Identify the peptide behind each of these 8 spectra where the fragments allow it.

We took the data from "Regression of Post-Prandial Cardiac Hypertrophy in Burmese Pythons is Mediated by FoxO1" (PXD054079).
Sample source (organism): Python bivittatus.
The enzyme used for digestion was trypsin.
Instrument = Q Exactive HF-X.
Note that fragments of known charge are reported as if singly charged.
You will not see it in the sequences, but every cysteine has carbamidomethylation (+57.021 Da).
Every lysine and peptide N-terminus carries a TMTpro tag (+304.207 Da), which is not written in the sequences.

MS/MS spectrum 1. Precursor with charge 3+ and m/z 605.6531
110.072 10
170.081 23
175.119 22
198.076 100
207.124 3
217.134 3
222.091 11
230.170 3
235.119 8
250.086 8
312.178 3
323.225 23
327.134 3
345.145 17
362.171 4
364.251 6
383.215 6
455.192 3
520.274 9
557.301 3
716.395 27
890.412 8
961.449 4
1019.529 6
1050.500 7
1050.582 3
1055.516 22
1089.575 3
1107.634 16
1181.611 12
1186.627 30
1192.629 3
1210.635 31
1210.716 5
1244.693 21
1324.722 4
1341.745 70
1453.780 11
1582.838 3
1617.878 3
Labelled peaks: nothing assigned
Sequence: no confident match

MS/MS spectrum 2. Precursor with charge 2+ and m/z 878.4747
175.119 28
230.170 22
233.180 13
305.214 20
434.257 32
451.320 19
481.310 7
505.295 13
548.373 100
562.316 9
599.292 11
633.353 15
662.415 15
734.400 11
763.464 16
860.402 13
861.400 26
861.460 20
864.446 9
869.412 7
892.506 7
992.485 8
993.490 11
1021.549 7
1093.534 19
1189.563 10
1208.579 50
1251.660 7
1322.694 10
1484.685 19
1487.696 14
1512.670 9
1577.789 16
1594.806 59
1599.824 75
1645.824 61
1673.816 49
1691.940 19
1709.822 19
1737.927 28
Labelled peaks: nothing assigned
Sequence: unidentified

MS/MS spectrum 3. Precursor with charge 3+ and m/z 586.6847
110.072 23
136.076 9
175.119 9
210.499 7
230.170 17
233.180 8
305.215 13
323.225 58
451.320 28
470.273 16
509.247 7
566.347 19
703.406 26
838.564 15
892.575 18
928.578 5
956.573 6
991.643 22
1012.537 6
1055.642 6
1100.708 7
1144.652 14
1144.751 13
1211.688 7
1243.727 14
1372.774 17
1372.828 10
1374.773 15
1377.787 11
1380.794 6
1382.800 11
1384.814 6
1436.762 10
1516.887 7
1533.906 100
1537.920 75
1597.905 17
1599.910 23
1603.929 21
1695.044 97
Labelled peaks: nothing assigned
Sequence: none found

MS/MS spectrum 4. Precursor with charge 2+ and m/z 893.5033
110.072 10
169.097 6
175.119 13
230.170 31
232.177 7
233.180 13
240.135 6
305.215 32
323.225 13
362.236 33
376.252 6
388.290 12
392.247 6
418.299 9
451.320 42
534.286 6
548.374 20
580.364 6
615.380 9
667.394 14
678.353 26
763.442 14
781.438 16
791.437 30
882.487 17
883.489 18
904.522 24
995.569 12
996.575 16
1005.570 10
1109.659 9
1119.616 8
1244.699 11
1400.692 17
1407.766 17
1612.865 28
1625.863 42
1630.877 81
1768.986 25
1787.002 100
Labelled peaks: nothing assigned
Sequence: no confident match

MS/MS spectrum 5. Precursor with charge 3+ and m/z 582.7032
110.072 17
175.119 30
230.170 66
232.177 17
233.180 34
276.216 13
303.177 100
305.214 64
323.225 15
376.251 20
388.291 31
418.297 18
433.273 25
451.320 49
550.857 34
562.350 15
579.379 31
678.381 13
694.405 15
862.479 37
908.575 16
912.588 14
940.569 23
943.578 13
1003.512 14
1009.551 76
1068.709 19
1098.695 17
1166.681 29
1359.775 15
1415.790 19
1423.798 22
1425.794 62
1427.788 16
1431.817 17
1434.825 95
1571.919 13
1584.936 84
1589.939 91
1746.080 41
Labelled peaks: 451.320 (y_1 +K), 376.251 (b_1 +A), 305.214 (tag ion)
Sequence: AALTSDKK, 0.25

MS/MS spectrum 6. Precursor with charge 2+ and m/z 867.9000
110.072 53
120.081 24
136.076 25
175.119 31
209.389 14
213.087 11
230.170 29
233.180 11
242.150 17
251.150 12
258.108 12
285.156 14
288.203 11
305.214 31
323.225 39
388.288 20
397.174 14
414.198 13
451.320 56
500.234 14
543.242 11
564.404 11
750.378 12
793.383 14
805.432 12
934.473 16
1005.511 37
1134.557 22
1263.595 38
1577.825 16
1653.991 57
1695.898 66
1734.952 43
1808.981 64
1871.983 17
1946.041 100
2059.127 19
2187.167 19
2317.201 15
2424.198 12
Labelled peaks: nothing assigned
Sequence: unassigned

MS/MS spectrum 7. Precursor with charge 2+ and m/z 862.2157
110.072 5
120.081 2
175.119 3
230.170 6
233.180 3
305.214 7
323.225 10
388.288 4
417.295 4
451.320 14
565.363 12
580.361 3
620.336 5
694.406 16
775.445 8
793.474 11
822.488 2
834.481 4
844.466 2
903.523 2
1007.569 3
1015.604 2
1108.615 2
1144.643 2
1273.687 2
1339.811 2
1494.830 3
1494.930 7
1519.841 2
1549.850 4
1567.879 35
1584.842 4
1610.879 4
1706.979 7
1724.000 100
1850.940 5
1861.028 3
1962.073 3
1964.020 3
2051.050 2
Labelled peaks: nothing assigned
Sequence: unknown

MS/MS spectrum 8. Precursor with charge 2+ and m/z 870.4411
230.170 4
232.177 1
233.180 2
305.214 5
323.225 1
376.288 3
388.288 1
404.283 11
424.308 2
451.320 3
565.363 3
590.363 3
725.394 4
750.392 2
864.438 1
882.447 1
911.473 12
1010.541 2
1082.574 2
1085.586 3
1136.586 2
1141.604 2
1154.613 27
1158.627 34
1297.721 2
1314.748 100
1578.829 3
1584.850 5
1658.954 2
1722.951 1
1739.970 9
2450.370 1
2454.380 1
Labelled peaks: nothing assigned
Sequence: none found